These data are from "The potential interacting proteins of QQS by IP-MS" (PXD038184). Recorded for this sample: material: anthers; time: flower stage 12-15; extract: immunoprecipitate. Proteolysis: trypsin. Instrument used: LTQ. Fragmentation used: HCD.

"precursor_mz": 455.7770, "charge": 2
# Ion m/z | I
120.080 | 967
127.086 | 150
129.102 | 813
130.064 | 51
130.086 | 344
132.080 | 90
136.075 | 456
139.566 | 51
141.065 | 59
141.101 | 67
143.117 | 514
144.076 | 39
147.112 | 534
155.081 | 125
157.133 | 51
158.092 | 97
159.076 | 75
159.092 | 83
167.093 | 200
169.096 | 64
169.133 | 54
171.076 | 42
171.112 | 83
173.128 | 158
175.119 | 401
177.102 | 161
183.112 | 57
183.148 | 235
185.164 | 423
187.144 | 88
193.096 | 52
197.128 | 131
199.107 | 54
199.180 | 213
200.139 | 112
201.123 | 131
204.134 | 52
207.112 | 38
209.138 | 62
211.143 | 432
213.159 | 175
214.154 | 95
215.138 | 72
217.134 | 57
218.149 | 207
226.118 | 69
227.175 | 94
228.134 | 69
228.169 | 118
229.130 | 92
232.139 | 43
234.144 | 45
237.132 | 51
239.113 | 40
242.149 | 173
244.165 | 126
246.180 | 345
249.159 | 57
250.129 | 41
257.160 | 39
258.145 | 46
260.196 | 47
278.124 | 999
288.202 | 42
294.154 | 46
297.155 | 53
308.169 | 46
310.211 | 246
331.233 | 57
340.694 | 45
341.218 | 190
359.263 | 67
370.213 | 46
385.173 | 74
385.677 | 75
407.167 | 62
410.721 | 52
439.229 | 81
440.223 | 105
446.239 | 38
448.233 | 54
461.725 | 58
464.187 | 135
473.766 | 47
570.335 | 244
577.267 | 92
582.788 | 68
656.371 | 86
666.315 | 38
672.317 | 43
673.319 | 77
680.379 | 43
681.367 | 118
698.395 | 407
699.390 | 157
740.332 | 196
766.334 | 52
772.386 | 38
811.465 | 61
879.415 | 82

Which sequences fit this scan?
VLQIPQGR [very strong, 98%]

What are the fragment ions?
y1 175.119; y2 232.139; y4^2 229.130; y5 570.335; y6 698.395; b2 213.159; b3 341.218; y1-NH3 158.092; y4-NH3 440.223; y6-NH3 681.367; a2 185.164

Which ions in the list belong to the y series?
y1, y2, y4, y5 and y6.

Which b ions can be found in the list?
b2 and b3.